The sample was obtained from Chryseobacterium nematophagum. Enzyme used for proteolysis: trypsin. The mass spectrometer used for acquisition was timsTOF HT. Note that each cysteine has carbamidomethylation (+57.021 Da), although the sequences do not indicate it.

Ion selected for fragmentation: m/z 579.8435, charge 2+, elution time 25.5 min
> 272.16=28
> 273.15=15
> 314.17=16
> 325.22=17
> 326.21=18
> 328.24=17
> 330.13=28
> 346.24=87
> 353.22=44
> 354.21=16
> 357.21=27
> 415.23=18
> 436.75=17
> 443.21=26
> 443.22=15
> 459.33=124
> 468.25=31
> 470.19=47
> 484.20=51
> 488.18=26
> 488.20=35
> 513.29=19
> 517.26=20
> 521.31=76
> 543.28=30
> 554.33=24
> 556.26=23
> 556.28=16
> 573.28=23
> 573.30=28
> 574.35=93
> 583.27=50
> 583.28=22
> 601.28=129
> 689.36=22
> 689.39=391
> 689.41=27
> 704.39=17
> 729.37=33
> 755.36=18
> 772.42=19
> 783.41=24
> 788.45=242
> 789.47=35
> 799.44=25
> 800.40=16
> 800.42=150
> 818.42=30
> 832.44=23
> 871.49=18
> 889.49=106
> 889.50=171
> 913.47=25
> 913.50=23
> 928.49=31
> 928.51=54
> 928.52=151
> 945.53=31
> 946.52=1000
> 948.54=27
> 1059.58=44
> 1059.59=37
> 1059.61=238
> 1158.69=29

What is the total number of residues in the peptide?
11 residues long.

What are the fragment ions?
[(946.52, "y9"), (689.39, "y6"), (788.45, "y7"), (1059.61, "y10"), (889.50, "y8"), (459.33, "y4"), (574.35, "y5"), (346.24, "y3"), (521.31, "y10-H2O++"), (928.51, "y9-H2O"), (353.22, "b4-H2O"), (272.16, "int(LGT)"), (330.13, "int(VDD)"), (357.21, "int(DIK)"), (443.21, "int(VDDI)"), (871.49, "y8-H2O"), (328.24, "y3-H2O")]

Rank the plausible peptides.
{"VLGTVDDIKAK": "confident, 99%"}

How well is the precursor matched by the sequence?
Theoretical m/z = 579.8401, thus error = +5.9 ppm.